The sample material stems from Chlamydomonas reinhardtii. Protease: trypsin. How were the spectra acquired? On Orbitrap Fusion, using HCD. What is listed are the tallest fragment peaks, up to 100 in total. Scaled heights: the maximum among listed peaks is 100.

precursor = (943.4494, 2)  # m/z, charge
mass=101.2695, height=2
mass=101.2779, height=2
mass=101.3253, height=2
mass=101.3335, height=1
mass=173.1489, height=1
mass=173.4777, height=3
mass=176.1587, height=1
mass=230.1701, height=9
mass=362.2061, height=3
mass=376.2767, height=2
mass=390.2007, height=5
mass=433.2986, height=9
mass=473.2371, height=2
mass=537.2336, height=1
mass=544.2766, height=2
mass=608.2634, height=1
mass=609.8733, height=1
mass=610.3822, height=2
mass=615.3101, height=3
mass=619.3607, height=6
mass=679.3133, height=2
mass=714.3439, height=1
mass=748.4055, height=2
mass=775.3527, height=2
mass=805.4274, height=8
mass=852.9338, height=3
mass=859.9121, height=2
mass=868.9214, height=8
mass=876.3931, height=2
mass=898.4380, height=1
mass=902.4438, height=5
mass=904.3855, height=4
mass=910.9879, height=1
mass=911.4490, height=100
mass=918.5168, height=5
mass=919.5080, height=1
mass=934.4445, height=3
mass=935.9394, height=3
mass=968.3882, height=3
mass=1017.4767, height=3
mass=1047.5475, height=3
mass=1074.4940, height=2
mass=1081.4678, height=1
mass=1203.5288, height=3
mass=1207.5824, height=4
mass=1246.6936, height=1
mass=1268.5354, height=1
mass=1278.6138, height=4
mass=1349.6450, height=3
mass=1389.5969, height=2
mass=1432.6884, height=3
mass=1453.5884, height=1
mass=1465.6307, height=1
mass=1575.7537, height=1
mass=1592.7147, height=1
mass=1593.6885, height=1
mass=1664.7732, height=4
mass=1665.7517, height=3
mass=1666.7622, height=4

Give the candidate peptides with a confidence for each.
(tmt)-C(cam)M(ox)AAC(cam)ELGEGEGK(tmt) (confidence 99%)

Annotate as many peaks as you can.
y1: 376.2767
y2: 433.2986
y4: 619.3607
y5: 748.4055
y6: 805.4274
y7: 918.5168
y8: 1047.5475
y9: 1207.5824
y10: 1278.6138
y11: 1349.6450
b1: 390.2007
b2: 537.2336
b3: 608.2634
b4: 679.3133
b6: 968.3882
b7: 1081.4678
b11: 1453.5884
y12-CH4SO: 1432.6884
b2-CH4SO: 473.2371
b3-CH4SO: 544.2766
b4-CH4SO: 615.3101
b6-CH4SO: 904.3855
b8-CH4SO: 1074.4940
b9-CH4SO: 1203.5288
b11-CH4SO: 1389.5969
a1: 362.2061
p-CH4SO++: 911.4490
p-H2O++: 934.4445
whole tag: 230.1701